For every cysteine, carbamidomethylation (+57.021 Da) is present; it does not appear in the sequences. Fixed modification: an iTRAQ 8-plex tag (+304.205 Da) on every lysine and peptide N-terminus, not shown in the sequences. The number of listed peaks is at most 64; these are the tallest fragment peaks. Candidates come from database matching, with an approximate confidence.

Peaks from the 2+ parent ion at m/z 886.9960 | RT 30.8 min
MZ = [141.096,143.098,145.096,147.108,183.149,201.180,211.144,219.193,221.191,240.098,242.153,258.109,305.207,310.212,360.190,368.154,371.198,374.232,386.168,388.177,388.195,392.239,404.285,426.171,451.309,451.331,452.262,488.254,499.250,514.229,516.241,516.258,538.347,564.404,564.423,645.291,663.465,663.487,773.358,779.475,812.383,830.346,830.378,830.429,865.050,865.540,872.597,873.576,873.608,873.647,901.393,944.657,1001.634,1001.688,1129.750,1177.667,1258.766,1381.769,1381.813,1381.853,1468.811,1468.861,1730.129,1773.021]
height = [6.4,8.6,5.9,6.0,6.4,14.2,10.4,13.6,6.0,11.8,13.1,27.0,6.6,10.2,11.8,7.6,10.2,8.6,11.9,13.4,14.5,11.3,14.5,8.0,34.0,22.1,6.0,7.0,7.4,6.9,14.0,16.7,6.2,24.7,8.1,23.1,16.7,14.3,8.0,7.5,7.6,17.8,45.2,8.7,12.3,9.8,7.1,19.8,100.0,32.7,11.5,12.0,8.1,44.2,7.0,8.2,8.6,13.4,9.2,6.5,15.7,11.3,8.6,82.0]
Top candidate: SPASALVSTLQAPAR
Probability: 60%
Alternative assignments: none found
Annotation: b1 = 392.24, y14 = 1381.77, p = 1773.02

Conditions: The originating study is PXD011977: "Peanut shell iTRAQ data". The sample comes from Arachis hypogaea. Recorded for this sample: run type: fraction series; material: shell; extract: high-pH reversed-phase peptide fraction; itraq channels: mixed treatment conditions. The digest was prepared with trypsin. The spectra were recorded on TripleTOF 5600.